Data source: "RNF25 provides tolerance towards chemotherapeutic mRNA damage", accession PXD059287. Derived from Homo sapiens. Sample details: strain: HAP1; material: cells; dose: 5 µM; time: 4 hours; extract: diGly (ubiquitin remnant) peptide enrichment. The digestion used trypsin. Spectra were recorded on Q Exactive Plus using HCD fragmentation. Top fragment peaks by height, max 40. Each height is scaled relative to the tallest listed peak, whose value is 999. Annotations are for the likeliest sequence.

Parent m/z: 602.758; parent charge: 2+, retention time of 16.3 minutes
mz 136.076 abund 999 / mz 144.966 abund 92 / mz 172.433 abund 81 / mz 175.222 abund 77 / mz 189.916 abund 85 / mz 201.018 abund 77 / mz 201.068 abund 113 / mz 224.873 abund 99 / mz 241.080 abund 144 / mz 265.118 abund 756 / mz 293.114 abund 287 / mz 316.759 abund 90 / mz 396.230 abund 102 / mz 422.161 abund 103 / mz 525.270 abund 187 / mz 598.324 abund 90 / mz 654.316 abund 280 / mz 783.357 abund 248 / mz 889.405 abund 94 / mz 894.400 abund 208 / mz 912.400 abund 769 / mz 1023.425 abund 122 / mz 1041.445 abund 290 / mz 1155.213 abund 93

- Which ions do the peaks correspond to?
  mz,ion
396.230,y_3 +QSR(+6.02)
525.270,y_4 +E
654.316,y_5 +E
783.357,y_6 +E
912.400,y_7 +E
1041.445,y_8 +E
293.114,b_2 +YE
422.161,b_3 +E
1023.425,y_8-H2O
265.118,a_2
136.076,immonium Y

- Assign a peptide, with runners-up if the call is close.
  YEEEEEQSR(+6.02) (confidence 0.99)

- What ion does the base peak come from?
  The peak at m/z 136.076 is the ion immonium Y, which here means the immonium ion of tyrosine.

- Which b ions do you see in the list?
  b2 and b3.

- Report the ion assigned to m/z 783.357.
  It is y_6 at m/z 783.357: the last 6 residues (EEEQSR), charge 1+.

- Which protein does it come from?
  FACT complex subunit SPT16 (SUPT16H, Q9Y5B9), residues 1006 to 1014.